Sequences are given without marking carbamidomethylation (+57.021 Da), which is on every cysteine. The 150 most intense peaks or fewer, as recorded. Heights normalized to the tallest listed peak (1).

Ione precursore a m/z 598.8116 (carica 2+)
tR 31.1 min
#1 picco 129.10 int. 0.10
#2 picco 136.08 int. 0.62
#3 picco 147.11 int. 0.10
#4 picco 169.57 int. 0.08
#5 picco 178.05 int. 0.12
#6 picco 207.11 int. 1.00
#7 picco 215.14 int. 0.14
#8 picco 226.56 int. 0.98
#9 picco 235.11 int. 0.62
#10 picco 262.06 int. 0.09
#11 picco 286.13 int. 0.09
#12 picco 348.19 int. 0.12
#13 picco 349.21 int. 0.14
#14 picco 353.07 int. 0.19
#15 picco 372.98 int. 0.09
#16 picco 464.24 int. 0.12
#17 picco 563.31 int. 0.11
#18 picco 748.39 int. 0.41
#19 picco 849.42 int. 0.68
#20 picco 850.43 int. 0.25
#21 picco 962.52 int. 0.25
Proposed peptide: AYLTGQVDTTK
Match probability: 0.99
Theoretical neutral mass: 1195.6085 Da
Intensity explained: 74%
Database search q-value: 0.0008
Source protein: pullulanase (pulA, Q9XDB5)
Residues: 148-158
Peak labels:
147.11  y1+
349.21  y3+
464.24  y4+
563.31  y5+
748.39  y7+
849.42  y8+
962.52  y9+
235.11  b2+
348.19  b3+
129.10  y1-H2O+
207.11  a2+
215.14  internal LT
136.08  imm. Y
850.43  y8+ 13C

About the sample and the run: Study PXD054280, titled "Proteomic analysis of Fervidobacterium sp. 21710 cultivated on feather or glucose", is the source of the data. Protease for the digest: trypsin. Measured on Orbitrap Exploris 480.